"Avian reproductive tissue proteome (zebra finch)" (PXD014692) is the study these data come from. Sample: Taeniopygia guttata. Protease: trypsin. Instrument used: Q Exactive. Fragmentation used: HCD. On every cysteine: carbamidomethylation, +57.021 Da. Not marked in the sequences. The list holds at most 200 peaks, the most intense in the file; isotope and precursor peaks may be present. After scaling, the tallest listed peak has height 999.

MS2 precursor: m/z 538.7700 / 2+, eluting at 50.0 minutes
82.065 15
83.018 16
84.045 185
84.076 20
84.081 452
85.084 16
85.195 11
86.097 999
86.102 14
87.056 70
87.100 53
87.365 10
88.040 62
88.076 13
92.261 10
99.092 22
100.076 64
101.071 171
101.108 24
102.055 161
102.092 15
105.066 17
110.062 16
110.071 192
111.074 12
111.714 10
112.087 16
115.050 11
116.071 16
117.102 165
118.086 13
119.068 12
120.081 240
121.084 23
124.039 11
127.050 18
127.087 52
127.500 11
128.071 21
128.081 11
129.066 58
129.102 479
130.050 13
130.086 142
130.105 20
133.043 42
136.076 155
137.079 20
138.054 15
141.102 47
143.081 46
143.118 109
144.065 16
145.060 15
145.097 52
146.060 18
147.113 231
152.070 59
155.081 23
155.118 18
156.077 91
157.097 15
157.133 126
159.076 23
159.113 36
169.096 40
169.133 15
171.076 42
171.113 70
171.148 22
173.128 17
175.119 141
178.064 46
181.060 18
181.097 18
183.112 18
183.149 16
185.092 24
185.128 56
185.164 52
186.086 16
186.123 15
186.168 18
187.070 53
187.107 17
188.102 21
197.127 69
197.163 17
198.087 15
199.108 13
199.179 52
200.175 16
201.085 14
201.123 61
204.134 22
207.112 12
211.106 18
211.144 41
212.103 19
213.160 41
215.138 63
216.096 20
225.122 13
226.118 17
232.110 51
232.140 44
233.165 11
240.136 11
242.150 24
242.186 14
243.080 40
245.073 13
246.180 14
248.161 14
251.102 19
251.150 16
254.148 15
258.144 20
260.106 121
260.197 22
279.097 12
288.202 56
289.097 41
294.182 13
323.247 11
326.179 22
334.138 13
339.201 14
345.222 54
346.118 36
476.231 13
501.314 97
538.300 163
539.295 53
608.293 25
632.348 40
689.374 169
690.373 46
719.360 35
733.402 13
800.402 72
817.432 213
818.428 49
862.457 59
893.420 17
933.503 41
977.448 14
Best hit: VCQGMGVLGR, probability 0.99
Formula: C43H77N15O13S2
Intensity explained: 31%
Backbone bonds with an ion: 7 of 9
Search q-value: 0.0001
Source protein: Peptidyl-prolyl cis-trans isomerase (PPIL1, B5FXA7)
Position in protein: 132-141
Protein's organism: Taeniopygia guttata
Observed mass: 1075.525 Da
Order not fixed by the main ion series: V1-C2, G6-V7
What each peak is:
86.097 → L/I immonium
817.432 → y8
84.045 → Q-NH3 immonium
101.071 → Q immonium
689.374 → y7
175.119 → y1
260.106 → b2
501.314 → y5
800.402 → y8-NH3
345.222 → y3
87.100 → L/I immonium isotope
232.110 → a2
690.373 → y7 isotope
232.140 → y2
133.043 → C(cam) immonium
632.348 → y6
346.118 → int CQG
112.087 → R-NH3 immonium